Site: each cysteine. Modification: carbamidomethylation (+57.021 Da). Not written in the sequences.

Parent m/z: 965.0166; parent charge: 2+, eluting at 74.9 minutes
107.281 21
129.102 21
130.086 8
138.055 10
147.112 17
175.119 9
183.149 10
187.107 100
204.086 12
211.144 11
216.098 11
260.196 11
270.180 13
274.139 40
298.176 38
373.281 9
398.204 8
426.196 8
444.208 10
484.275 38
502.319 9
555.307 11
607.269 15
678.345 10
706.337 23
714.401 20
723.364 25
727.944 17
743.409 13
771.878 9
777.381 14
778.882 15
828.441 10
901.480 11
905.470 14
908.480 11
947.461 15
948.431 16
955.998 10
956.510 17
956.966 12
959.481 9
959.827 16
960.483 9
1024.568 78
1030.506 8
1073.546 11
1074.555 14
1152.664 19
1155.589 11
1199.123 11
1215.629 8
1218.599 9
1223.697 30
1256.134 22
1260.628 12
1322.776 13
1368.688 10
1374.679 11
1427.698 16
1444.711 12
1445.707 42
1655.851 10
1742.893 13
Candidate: LGASDYVAKPVNPDELLK (secure)
Modifications: none | Elemental formula: C87H141N21O28 | Theoretical neutral mass: 1928.0255 Da | Precursor error: -3.5 ppm | Share of listed intensity explained: 40% | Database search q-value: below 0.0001 | Observed mass: 1928.019 Da
Assignments: 129.102 = y1-H2O, 130.086 = y1-NH3, 147.112 = y1, 216.098 = GAS internal, 260.196 = y2, 373.281 = y3, 426.196 = b5-H2O, 444.208 = b5, 502.319 = y4, 607.269 = b6, 678.345 = a7, 706.337 = b7, 714.401 = y6, 743.409 = y13 2+, 777.381 = b8, 778.882 = b15 2+, 828.441 = y7, 905.470 = b9, 908.480 = y17 2+, 955.998 = precursor-H2O 2+, 956.510 = precursor-NH3 2+, 1024.568 = y9, 1152.664 = y10, 1215.629 = b12, 1223.697 = y11, 1322.776 = y12, 1427.698 = b14

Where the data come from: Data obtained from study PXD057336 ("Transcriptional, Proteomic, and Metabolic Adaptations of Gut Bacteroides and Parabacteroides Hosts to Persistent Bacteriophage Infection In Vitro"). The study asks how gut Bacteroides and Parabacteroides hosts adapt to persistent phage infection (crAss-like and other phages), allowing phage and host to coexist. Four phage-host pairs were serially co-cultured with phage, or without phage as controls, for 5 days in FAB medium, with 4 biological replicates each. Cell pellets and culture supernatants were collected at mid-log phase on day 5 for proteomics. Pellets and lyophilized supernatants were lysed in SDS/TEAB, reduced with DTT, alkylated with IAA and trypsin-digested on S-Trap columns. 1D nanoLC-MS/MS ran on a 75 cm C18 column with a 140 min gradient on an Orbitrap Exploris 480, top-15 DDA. Digest: trypsin. Peptides were fragmented with HCD and the spectra were recorded on Orbitrap Exploris 480.